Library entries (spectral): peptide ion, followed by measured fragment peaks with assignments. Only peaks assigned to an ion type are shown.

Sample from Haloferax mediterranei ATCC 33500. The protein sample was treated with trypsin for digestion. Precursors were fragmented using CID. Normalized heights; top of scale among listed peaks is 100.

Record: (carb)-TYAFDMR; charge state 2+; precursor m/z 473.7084
74.060 60 Imm-T
120.081 18 Imm-F
136.075 76 Imm-Y
175.121 9 y1+
247.074 12 internal-DM
289.135 17 y2-NH3+
290.112 99 b2-H2O+
306.159 40 y2+
308.122 19 b2+
379.165 60 b3+
421.187 21 y3+
464.699 8 precursor-H2O++
465.196 23 precursor-NH3++
568.253 52 y4+
639.295 100 y5+
802.348 68 y6+
ID confidence: 0.90

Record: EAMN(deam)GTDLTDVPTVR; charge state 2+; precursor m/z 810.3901
72.078 10 Imm-V
175.118 20 y1+
201.087 34 b2+
274.186 8 y2+
314.115 8 b3-H2O+
332.133 17 b3+
472.291 100 y4+
571.355 21 y5+
686.389 9 y6+
702.230 11 b7-H2O+
710.345 48 y13++
787.430 21 y7+
900.509 20 y8+
916.371 10 b9-H2O+
1015.533 21 y9+
1049.422 9 b10+
1288.630 32 y12+
ID confidence: 0.95

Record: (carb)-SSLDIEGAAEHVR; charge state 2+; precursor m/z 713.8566
72.080 33 Imm-V
86.096 70 Imm-L/I
175.119 50 y1+
200.069 61 b2-H2O+
274.187 34 y2+
313.156 42 b3-H2O+
316.147 36 internal-SLD
331.159 44 b3+
411.242 46 y3+
425.720 37 y8-H2O++
446.188 55 b4+
491.256 26 y9++
540.284 25 y4+
559.267 33 b5+
605.312 34 y11++
611.320 53 y5+
648.833 85 y12++
682.350 21 y6+
739.387 100 y7+
850.411 24 y8-H2O+
868.428 60 y8+
981.512 19 y9+
1096.532 43 y10+
ID confidence: 0.90